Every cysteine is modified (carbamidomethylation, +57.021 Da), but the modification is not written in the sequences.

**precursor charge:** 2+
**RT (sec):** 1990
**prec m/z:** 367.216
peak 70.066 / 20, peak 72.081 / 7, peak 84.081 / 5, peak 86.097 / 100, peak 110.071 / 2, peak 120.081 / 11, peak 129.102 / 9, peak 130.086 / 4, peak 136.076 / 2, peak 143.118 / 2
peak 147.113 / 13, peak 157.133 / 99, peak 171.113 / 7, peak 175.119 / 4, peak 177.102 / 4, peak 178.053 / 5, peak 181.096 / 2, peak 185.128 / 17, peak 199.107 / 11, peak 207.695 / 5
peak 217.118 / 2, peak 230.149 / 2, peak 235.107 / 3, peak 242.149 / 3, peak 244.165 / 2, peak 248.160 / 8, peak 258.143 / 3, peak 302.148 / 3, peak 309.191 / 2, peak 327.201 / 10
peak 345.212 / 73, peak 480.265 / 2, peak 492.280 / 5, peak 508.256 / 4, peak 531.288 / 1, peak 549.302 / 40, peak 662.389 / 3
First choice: ALGFPTK (very high)
Species: Amycolatopsis mediterranei; Observed mass: 732.417 Da
Identified fragments:
70.066: imm P
84.081: imm K-NH3
86.097: imm L/I
120.081: imm F
129.102: y1-H2O
130.086: y1-NH3
143.118: internal-LG-CO
147.113: y1
157.133: a2
171.113: internal-LG
181.096: internal-PT-H2O
185.128: b2
199.107: internal-PT
230.149: y2-H2O
242.149: b3
248.160: y2
302.148: internal-GFP
327.201: y3-H2O
345.212: y3
492.280: y4
531.288: y5-H2O
549.302: y5
662.389: y6

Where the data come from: The sample comes from Amycolatopsis mediterranei S699. Sample conditions: material: cells. enzyme=trypsin. Mass spectrometer used: Q Exactive.